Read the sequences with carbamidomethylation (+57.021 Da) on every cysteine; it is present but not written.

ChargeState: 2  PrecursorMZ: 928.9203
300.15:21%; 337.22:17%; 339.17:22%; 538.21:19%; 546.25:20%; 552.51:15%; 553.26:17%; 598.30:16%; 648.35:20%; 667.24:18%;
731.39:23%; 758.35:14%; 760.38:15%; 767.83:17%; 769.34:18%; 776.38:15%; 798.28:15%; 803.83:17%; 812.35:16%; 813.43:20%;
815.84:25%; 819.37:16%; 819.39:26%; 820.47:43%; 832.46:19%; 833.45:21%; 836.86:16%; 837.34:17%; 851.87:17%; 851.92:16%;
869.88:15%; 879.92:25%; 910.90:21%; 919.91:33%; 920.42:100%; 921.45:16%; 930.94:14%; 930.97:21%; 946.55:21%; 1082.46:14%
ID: unassigned

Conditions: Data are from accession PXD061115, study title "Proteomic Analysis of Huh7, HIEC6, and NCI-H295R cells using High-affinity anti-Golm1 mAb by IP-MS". Taxon: Homo sapiens. Sample details: strain: HIEC-6; treatment: anti-Golm1 (GP73) antibody pull-down; extract: immunoprecipitation. Digest: trypsin. Acquisition was done on Bruker Daltonics timsTOF series.